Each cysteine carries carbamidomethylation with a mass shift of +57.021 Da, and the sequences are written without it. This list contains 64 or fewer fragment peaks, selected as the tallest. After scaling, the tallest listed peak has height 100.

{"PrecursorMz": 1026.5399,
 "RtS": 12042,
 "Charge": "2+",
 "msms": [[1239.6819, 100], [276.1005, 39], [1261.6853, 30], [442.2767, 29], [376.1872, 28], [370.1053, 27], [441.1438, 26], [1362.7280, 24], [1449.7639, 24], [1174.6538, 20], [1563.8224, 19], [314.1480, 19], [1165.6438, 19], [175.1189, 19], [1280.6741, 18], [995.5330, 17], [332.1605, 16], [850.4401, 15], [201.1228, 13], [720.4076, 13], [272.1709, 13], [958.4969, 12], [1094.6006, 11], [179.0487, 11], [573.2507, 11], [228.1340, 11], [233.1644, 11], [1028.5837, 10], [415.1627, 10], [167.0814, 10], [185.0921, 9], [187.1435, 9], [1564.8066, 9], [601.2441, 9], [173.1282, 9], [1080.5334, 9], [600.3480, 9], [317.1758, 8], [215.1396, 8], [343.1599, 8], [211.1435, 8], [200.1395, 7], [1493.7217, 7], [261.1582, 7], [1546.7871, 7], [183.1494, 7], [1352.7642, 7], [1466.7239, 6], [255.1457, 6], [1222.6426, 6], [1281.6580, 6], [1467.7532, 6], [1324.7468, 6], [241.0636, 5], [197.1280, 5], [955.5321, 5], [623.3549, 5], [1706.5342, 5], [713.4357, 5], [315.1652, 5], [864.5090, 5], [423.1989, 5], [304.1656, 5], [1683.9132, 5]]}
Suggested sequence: LFDLNSTSFSNLLQSLPR
ID confidence: 0.99
Formula: C92H146N24O29
Bonds covered: 11 of 17
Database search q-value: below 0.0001
Stretches of unproven order: L1-F2, F9-L12, Q14-L16
Peak identities:
1261.6853	y11
376.1872	b3
1362.7280	y12
1449.7639	y13
1174.6538	y10
1563.8224	y14
175.1189	y1
272.1709	y2
233.1644	a2
600.3480	y5
343.1599	int. DLN
261.1582	b2
1546.7871	y14-NH3
255.1457	y2-NH3
713.4357	y6
315.1652	int. LNS

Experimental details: Organism of origin: Schistosoma mansoni. Experimental condition: material: male posterior third (back end); time: adult, 45 days after mouse infection; sex: male. Enzyme: trypsin.